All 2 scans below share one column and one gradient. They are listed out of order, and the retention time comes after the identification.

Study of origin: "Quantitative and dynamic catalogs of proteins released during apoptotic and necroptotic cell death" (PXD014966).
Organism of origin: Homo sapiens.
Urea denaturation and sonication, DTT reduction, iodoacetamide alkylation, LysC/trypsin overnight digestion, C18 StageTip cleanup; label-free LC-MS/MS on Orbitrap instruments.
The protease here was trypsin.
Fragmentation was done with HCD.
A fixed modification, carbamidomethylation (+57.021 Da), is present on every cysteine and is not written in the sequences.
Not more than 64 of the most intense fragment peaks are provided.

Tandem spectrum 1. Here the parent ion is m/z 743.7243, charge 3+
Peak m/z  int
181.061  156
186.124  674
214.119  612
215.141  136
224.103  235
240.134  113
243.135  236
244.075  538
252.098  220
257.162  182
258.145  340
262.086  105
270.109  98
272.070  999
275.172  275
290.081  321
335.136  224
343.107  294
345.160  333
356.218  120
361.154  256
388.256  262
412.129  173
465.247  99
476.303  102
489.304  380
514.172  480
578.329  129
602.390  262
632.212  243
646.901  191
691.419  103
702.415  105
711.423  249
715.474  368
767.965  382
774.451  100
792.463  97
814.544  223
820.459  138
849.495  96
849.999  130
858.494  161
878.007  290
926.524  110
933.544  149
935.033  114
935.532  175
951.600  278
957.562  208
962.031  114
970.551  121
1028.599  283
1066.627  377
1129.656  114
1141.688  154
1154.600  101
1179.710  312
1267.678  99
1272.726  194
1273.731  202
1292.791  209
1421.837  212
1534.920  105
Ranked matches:
1. ECANGYLELLDHVLLTLQK (99%)
Assignments:
y2 275.17
y3 388.26
y4 489.30
y5 602.39
y6 715.47
y7 814.54
y8 951.60
y8^2+ 476.30
y9 1066.63
y10 1179.71
y11 1292.79
y11^2+ 646.90
y12 1421.84
y12^2+ 711.42
y13 1534.92
y13^2+ 767.97
y14^2+ 849.50
y15^2+ 878.01
y16^2+ 935.03
y17^2+ 970.55
b2 290.08
y2-H2O 257.16
y2-NH3 258.15
y12-H2O^2+ 702.42
y16-NH3^2+ 926.52
y17-NH3^2+ 962.03
b2-H2O 272.07
b3-H2O 343.11
b5-H2O 514.17
a2 262.09
internal LT 215.14
internal LE 243.14
internal NGY 335.14
internal LEL 356.22
internal LDHV 465.25
y14^2+ isotope 850.00
y16^2+ isotope 935.53
RT: 98.2 min

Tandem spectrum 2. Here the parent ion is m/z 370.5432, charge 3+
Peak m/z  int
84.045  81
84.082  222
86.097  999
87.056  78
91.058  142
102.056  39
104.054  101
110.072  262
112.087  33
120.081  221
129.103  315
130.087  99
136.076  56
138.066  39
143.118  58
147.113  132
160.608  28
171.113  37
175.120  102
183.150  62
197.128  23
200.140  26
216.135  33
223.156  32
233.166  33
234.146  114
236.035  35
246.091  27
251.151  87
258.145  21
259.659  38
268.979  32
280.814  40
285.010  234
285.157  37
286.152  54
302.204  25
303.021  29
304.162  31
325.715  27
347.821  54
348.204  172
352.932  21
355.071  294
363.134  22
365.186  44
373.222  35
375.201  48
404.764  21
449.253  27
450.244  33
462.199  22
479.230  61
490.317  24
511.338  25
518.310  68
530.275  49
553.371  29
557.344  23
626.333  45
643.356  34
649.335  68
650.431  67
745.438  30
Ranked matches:
1. PLHIGLNMSK (99%)
Assignments:
y1 147.11
y2 234.15
y3 365.19
y4 479.23
y6 649.34
y8^2+ 450.24
b3 348.20
b5 518.31
b5^2+ 259.66
b7 745.44
b7^2+ 373.22
y1-H2O 129.10
y1-NH3 130.09
y2-H2O 216.14
y4-NH3 462.20
a2 183.15
a5 490.32
internal IG-CO 143.12
internal IG 171.11
internal LH-CO 223.16
internal NM 246.09
internal LH 251.15
internal GLN 285.16
K-NH3 immonium 84.08
L/I immonium 86.10
N immonium 87.06
M immonium 104.05
H immonium 110.07
RT: 53.8 min